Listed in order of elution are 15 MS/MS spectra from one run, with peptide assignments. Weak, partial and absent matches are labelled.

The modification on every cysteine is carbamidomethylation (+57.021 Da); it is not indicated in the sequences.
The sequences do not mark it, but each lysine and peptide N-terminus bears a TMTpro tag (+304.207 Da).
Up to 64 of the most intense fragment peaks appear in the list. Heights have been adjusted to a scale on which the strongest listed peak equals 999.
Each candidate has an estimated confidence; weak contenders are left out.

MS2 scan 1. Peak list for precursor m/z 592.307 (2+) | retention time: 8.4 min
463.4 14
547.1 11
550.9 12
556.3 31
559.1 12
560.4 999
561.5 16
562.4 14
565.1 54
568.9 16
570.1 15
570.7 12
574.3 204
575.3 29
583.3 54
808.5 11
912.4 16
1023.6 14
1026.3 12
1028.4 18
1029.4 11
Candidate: ASSSM(ox)GAPR, 90%
Modified residues: oxidation on M5
Matched intensity: 3%
Protein match: Zinc finger CCCH domain-containing protein 7B (ZC3H7B, Q9UGR2)
Protein positions: 674-682
Residues whose order the peaks leave open: A1-R9
Identified fragments:
mz,ion
583.3,prec-H2O++

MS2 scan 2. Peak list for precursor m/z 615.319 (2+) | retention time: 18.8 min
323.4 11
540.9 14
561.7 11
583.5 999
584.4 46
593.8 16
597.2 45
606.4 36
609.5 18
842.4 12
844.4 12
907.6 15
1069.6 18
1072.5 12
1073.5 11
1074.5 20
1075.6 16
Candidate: SCM(ox)AATLR, 60%
Identified fragments:
mz,ion
606.4,prec-H2O++

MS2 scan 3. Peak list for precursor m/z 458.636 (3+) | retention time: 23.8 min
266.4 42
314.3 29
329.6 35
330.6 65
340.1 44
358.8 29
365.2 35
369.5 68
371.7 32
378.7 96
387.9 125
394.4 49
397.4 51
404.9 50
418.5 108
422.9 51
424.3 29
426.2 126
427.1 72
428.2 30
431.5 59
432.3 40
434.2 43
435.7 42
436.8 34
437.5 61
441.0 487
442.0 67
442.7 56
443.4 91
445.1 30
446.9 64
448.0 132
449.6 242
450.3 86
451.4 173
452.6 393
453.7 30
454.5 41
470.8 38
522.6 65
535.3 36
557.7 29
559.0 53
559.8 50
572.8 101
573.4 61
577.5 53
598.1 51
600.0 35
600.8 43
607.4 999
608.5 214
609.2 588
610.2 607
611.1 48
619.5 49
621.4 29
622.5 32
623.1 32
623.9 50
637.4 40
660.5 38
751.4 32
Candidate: no peptide assigned

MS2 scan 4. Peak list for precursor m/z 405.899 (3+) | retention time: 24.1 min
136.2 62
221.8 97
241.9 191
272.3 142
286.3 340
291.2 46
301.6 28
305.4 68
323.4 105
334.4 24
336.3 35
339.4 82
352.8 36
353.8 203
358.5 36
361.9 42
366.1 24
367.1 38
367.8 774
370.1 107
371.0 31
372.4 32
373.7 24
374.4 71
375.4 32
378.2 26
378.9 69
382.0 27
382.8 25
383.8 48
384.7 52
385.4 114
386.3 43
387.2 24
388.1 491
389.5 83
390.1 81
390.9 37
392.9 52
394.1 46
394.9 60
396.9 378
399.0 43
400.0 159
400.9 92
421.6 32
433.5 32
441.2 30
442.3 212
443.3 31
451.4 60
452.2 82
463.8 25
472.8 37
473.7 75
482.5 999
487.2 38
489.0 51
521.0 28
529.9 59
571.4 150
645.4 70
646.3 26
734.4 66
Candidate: HEYPLPR, 98%
Modified residues: only the fixed ones
Matched intensity: 61%
Protein match: Protein Daple (CCDC88C, Q9P219)
Protein positions: 1631-1637
Residues whose order the peaks leave open: P6-R7
Identified fragments:
mz,ion
272.3,y2+ +PR
385.4,y3+ +L
482.5,y4+ +P
241.9,y4++
645.4,y5+ +Y
323.4,y5++
388.1,y6++ +E
442.3,b1+ +H
221.8,b1++
571.4,b2+ +E
286.3,b2++
734.4,b3+ +Y
367.8,b3++
400.0,prec-H2O+++
136.2,imm. Y
386.3,y3+ iso1
443.3,b1+ iso1
646.3,y5+ iso1

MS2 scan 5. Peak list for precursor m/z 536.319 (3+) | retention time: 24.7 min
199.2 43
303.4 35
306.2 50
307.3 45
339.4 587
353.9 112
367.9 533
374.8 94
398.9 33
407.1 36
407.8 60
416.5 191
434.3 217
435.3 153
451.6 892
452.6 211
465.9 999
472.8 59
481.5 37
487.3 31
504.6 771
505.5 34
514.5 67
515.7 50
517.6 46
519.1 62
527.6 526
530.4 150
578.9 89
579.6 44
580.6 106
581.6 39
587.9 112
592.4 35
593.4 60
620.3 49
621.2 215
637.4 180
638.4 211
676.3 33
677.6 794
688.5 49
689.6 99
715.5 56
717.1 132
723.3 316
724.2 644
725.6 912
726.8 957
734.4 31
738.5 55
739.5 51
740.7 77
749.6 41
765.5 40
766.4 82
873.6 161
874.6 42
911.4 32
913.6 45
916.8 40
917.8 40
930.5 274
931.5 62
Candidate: RGSEPVPEK, 98%
Modified residues: only the fixed ones
Matched intensity: 44%
Protein match: Stromal membrane-associated protein 2 (SMAP2, Q8WU79)
Protein positions: 143-151
Residues whose order the peaks leave open: R1-E4
Identified fragments:
mz,ion
451.6,y1+ +K
580.6,y2+ +E
677.6,y3+ +P
339.4,y3++
873.6,y5+ +PV
367.9,b4++
416.5,b5++ +P
930.5,b6+ +V
465.9,b6++
514.5,b7++ +P
578.9,b8++ +E
434.3,y1-NH3+
530.4,prec-H2O+++
452.6,y1+ iso1
581.6,y2+ iso1
874.6,y5+ iso1
931.5,b6+ iso1

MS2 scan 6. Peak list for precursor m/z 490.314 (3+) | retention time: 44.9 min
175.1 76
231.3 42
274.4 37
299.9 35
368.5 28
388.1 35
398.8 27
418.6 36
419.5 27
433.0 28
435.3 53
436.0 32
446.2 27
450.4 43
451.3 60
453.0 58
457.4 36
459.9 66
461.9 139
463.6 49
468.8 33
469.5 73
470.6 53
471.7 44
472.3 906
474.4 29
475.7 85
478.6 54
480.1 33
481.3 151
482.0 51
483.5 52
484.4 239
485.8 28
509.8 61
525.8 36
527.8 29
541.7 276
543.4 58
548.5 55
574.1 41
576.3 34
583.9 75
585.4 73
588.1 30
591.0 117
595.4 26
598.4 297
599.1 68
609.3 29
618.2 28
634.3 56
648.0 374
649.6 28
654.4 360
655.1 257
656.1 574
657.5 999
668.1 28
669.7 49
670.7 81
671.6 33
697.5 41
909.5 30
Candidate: RVPGVAPTLVR, 95%
Modified residues: only the fixed ones
Matched intensity: 42%
Protein match: Wilms tumor protein (WT1, P19544)
Protein positions: 302-312
Residues whose order the peaks leave open: R1-V2, G4-V5, P7-T8
Identified fragments:
mz,ion
175.1,y1+ +R
585.4,y5+
656.1,y6+ +A
909.5,y9+ +PGV
657.5,b3+ +RVP
541.7,b8++
598.4,b9++ +L
648.0,b10++ +V
484.4,prec-H2O+++

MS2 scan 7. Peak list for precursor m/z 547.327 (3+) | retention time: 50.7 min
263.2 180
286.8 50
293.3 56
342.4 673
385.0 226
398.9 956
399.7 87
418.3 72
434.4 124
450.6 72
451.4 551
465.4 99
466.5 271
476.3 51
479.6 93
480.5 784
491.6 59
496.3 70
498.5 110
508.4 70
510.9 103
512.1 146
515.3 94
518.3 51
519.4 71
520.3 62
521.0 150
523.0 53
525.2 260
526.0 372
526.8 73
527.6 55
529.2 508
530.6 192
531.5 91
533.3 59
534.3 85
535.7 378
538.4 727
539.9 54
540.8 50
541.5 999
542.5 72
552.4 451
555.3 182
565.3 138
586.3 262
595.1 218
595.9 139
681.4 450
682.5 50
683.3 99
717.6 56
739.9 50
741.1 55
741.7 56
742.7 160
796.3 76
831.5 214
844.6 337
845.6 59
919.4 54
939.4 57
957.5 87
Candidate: LHQLYETK, 99%
Modified residues: only the fixed ones
Matched intensity: 49%
Protein match: Coiled-coil domain-containing protein 186 (CCDC186, Q7Z3E2)
Protein positions: 360-367
Residues whose order the peaks leave open: none
Identified fragments:
mz,ion
451.4,y1+ +K
552.4,y2+ +T
681.4,y3+ +E
844.6,y4+ +Y
957.5,y5+ +L
479.6,y5++
418.3,b1+ +L
555.3,b2+ +H
342.4,b3++ +Q
398.9,b4++ +L
480.5,b5++ +Y
434.4,y1-NH3+
586.3,b7-H2O++
541.5,prec-H2O+++
682.5,y3+ iso1
845.6,y4+ iso1

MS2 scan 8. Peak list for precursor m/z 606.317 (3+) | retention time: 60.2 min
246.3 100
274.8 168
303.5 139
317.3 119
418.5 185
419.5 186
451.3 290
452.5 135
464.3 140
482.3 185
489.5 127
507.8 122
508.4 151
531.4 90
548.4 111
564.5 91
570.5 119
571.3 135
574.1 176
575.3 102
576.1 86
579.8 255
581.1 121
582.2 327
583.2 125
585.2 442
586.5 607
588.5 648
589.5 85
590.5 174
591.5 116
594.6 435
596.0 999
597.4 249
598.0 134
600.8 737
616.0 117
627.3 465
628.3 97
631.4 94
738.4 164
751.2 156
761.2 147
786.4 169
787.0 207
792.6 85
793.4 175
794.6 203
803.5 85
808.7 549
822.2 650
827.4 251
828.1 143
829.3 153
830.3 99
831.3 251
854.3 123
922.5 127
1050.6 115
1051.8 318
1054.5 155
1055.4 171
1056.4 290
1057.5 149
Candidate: ALVSQCNLYM(ox)AAR, 99%
Modified residues: oxidation on M10
Matched intensity: 35%
Protein match: Cysteine--tRNA ligase, cytoplasmic (CARS1, P49589)
Protein positions: 520-532
Residues whose order the peaks leave open: A1-L2, S4-Q5, N7-L8
Identified fragments:
mz,ion
246.3,y2+ +AR
317.3,y3+ +A
464.3,y4+ +M(ox)
627.3,y5+ +Y
854.3,y7+ +NL
507.8,y8++ +C
489.5,b2+ +AL
588.5,b3+ +V
803.5,b5+ +SQ
482.3,b6++ +C
596.0,b8++ +NL
751.2,b10++ +YM(ox)
822.2,b12++ +AA
786.4,b11++ or b5-NH3+
600.8,prec-H2O+++
589.5,b3+ iso1
628.3,y5+ iso1

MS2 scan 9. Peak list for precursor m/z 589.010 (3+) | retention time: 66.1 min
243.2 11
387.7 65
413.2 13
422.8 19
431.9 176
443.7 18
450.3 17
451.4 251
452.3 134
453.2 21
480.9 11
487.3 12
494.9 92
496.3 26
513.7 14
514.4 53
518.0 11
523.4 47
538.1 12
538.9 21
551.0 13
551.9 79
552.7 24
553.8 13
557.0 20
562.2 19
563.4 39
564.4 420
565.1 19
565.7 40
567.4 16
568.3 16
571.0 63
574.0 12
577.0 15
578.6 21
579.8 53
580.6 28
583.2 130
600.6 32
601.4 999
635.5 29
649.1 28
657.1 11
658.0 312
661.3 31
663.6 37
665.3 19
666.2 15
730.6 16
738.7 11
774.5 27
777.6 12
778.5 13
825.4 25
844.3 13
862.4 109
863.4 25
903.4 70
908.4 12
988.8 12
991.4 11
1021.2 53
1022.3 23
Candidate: TQQYYNVLK, 99%
Modified residues: only the fixed ones
Matched intensity: 59%
Protein match: Medium-chain acyl-CoA ligase ACSF2, mitochondrial (ACSF2, Q96CM8)
Protein positions: 183-191
Residues whose order the peaks leave open: T1-Y4
Identified fragments:
mz,ion
451.4,y1+ +K
564.4,y2+ +L
663.6,y3+ +V
825.4,b4+
494.9,b5++ +Y
551.9,b6++ +N
601.4,b7++ +V
658.0,b8++ +L
649.1,b8-H2O++
583.2,prec-H2O+++

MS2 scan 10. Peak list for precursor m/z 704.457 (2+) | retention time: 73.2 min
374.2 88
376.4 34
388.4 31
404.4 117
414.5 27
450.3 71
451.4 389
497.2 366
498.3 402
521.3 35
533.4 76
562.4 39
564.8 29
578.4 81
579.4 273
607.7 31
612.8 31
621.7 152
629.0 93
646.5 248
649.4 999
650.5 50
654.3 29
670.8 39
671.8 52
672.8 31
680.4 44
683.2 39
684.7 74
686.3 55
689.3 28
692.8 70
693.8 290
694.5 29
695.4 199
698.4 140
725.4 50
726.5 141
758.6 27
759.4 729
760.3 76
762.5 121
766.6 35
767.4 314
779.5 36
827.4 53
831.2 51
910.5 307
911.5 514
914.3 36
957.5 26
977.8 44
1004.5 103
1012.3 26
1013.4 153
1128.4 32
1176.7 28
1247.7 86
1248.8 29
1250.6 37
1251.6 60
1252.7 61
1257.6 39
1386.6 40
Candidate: VELIPTK, 85%
Modified residues: only the fixed ones
Matched intensity: 39%
Protein match: Tyrosine-protein phosphatase non-receptor type 14 (PTPN14, Q15678)
Protein positions: 950-956
Residues whose order the peaks leave open: P5-T6
Identified fragments:
mz,ion
451.4,y1+ +K
649.4,y3+ +PT
762.5,y4+ +I
1004.5,y6+ +EL
404.4,b1+ +V
533.4,b2+ +E
646.5,b3+ +L
759.4,b4+ +I
957.5,b6+ +PT
376.4,a1+
695.4,prec-H2O++
650.5,y3+ iso1
760.3,b4+ iso1

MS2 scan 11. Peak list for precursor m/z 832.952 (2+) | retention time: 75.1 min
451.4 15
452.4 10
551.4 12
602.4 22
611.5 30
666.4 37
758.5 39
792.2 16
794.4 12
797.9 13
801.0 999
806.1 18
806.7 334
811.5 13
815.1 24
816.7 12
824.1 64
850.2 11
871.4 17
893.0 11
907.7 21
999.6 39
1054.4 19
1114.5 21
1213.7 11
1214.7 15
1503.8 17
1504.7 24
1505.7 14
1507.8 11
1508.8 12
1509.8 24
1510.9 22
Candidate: M(ox)VDQLFCK, 90%
Modified residues: oxidation on M1
Matched intensity: 13%
Protein match: General transcription factor II-I (GTF2I, P78347)
Protein positions: 469-476
Residues whose order the peaks leave open: M1-V2, Q4-L5, C7-K8
Identified fragments:
mz,ion
611.5,y2+ +CK
758.5,y3+ +F
999.6,y5+ +QL
1114.5,y6+ +D
666.4,b3+ +M(ox)VD
907.7,b5+ +QL
824.1,prec-H2O++

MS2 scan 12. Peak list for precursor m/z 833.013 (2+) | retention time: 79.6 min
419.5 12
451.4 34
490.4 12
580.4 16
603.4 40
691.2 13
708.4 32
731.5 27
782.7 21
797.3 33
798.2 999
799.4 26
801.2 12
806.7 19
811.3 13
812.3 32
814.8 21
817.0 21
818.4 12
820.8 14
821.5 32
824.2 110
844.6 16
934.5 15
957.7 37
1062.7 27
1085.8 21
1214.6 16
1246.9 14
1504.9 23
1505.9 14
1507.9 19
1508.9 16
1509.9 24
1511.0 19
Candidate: NAIQLLQEK, 99%
Modified residues: only the fixed ones
Matched intensity: 22%
Protein match: CST complex subunit STN1 (STN1, Q9H668)
Protein positions: 269-277
Residues whose order the peaks leave open: N1-A2
Identified fragments:
mz,ion
451.4,y1+ +K
580.4,y2+ +E
708.4,y3+ +Q
821.5,y4+ +L
1062.7,y6+ +QL
490.4,b2+ +NA
603.4,b3+ +I
731.5,b4+ +Q
844.6,b5+ +L
957.7,b6+ +L
1085.8,b7+ +Q
824.2,prec-H2O++

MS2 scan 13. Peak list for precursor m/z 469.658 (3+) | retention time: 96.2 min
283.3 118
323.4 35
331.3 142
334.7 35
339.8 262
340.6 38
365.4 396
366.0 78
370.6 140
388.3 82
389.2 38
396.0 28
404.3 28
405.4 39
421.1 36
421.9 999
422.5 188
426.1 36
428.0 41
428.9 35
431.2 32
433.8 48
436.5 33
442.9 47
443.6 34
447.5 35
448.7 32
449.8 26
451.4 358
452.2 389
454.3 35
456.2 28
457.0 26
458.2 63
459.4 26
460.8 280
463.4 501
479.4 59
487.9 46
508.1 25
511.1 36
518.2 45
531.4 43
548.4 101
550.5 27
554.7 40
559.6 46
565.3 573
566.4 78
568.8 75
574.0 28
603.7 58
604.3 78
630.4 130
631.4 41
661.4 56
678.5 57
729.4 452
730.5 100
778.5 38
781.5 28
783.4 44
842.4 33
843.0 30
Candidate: LVLVLNK, 90%
Modified residues: only the fixed ones
Matched intensity: 52%
Residues whose order the peaks leave open: L1-L3
Identified fragments:
mz,ion
451.4,y1+ +K
565.3,y2+ +N
283.3,y2++
678.5,y3+ +L
339.8,y3++
630.4,b3+ +LVL
729.4,b4+ +V
365.4,b4++
421.9,b5++ +L
548.4,y2-NH3+
661.4,y3-NH3+
566.4,y2+ iso1
631.4,b3+ iso1
730.5,b4+ iso1

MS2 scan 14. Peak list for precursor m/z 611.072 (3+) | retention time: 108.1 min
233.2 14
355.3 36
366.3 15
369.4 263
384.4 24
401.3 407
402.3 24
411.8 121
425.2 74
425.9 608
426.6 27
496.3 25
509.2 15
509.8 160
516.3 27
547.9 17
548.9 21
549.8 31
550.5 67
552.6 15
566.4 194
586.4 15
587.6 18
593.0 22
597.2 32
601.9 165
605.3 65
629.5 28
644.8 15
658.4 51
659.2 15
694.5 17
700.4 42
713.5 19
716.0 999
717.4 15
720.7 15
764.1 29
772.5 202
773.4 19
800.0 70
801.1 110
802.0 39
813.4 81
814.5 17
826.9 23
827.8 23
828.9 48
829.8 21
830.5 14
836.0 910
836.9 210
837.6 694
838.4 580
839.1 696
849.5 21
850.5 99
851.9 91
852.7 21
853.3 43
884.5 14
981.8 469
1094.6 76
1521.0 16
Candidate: KLPAIALDLLR, 99%
Modified residues: only the fixed ones
Matched intensity: 42%
Protein match: Myb-binding protein 1A (MYBBP1A, Q9BQG0)
Protein positions: 263-273
Residues whose order the peaks leave open: none
Identified fragments:
mz,ion
401.3,y3+ +LLR
516.3,y4+ +D
629.5,y5+ +L
700.4,y6+ +A
813.4,y7+ +I
884.5,y8+ +A
1094.6,y10+ +LP
369.4,b1++ +K
850.5,b2+ +L
425.9,b2++
509.8,b4++ +PA
566.4,b5++ +I
601.9,b6++ +A
658.4,b7++ +L
716.0,b8++ +D
772.5,b9++ +L
828.9,b10++ +L
593.0,b6-H2O++
402.3,y3+ iso1
814.5,y7+ iso1

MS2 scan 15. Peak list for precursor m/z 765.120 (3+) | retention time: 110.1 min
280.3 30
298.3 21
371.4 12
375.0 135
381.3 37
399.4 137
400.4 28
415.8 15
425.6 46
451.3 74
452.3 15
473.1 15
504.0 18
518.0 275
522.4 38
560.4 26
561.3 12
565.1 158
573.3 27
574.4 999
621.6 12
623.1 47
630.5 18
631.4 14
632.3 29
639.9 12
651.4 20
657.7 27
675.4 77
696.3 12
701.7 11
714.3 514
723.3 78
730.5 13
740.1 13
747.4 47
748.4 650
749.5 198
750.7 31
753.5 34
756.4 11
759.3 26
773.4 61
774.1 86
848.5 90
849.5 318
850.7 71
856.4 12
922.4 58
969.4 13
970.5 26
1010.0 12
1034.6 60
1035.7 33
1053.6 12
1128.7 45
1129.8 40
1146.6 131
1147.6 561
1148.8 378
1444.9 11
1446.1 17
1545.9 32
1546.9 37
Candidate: VLPSFWIPSLTPEAK, 99%
Modified residues: only the fixed ones
Matched intensity: 63%
Protein match: Nitric oxide synthase-interacting protein (NOSIP, Q9Y314)
Protein positions: 158-172
Residues whose order the peaks leave open: V1-F5, S9-L10, P12-E13
Identified fragments:
mz,ion
451.3,y1+ +K
522.4,y2+ +A
748.4,y4+ +PE
375.0,y4++
849.5,y5+ +T
1146.6,y8+ +PSL
848.5,b5+
1034.6,b6+ +W
518.0,b6++
1147.6,b7+ +I
623.1,b8++ +P
1444.9,b10+ +SL
1545.9,b11+ +T
773.4,b11++
1128.7,y8-H2O+
714.3,y10-H2O++ or b10-H2O++
759.3,prec-H2O+++
452.3,y1+ iso1
749.5,y4+ iso1
850.7,y5+ iso1
1035.7,b6+ iso1
1129.8,y8-H2O+ iso1
1148.8,b7+ iso1
1546.9,b11+ iso1

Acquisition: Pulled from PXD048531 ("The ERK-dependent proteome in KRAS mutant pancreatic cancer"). The biological material was derived from Homo sapiens. Urea lysis, reduction/alkylation, LysC/trypsin digestion, TMTpro 16-plex labelling, high-pH RP fractionation (24 proteome fractions; Fe-NTA then TiO2 phosphoenrichment), nanoLC C18 120 min on Orbitrap Fusion Lumos, SPS-MS3 for proteome, HCD MS2 for phosphoproteome. Sample details: material: cultured cells; health: pancreatic ductal adenocarcinoma (KRAS mutant); extract: total peptides (global proteome); multiplexed conditions: SCH772984 1 uM vs vehicle (DMSO), 1 h and 24 h; fraction: 15. Proteins were digested with trypsin. Instrument: Orbitrap Fusion Lumos; fragmentation: CID. Expect fragment mass errors of up to 0.5 m/z.